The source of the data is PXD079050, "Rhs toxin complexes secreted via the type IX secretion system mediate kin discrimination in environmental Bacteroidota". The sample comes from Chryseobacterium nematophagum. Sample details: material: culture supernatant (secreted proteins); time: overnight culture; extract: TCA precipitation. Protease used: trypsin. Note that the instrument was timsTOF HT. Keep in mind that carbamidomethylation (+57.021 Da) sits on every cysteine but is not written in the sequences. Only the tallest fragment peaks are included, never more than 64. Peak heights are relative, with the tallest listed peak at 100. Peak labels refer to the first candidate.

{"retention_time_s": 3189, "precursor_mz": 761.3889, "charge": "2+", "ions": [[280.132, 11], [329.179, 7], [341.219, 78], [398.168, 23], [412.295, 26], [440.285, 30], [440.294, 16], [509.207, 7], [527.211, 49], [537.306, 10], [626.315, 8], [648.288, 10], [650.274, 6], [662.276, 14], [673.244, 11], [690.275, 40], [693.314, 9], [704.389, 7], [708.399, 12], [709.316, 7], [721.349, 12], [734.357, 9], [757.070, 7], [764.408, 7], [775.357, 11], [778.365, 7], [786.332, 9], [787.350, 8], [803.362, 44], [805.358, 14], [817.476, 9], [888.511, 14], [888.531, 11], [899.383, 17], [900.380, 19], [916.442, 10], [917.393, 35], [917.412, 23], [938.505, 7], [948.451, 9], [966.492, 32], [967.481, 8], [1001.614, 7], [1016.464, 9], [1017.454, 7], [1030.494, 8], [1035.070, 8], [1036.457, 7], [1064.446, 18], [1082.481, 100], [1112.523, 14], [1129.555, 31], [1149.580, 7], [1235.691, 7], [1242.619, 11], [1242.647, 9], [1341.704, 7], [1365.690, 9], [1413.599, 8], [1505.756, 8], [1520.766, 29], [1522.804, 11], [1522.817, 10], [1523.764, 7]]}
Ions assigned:
280.132	y2 +NF
1082.481	y9
341.219	b3 +IIN
440.285	b4 +V
708.399	b7 +PGN
966.492	b9 +EE
1129.555	b10 +Y
1242.647	b11 +L
1112.523	b10-NH3
412.295	a4
398.168	internal PGNE
527.211	internal PGNEE
690.275	internal PGNEEY
Leading candidate: IINVPGNEEYLNF [99%]
Mods: none | Molecular formula: C70H104N16O22 | Calculated monoisotopic mass: 1520.7511 Da | Mass error: +8.0 ppm | Explained intensity: 44% | Bonds covered: 6 of 12